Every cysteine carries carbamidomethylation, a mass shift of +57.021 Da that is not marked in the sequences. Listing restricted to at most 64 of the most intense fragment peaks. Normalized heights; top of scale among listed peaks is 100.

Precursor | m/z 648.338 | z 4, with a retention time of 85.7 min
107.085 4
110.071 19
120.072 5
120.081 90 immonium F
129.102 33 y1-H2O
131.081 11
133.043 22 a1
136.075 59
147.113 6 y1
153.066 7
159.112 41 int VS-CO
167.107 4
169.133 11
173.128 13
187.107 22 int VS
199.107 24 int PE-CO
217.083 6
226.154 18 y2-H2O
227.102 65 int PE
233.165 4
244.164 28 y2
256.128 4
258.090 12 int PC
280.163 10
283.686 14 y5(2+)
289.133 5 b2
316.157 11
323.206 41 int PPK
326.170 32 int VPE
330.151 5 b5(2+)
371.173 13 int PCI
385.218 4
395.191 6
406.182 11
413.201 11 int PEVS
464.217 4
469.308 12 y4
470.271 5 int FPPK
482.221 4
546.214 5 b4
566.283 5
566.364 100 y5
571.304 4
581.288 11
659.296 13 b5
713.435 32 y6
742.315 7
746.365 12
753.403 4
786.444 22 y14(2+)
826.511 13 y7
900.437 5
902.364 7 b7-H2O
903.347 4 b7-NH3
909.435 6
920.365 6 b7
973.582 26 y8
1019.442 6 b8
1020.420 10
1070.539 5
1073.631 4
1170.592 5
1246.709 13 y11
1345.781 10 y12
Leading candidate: CKPCICTVPEVSSVFIFPPKPK
Confidence: 0.99
Formula: C118H188N28O31S3 | Calculated monoisotopic mass: 2589.3157 Da | Bond coverage: 14 of 21 | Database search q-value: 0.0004 | Precursor neutral mass: 2589.323 Da | Cleavage: one end was not made by the enzyme

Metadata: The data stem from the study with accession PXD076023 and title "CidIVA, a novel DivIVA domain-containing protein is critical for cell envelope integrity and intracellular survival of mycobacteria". FLAG immunoprecipitation from cell lysates; reduction with TCEP, alkylation with iodoacetamide, trypsin digestion 16 h at 37 °C, C18 cleanup; LC-MS/MS on Orbitrap, Proteome Discoverer results. Conditions of this sample: organism: Mycobacterium smegmatis; material: cell lysate immunoprecipitate; treatment: anti-FLAG pull-down; time: 12 h growth. Proteins were cut into peptides with trypsin. These are HCD spectra acquired on orbitrap.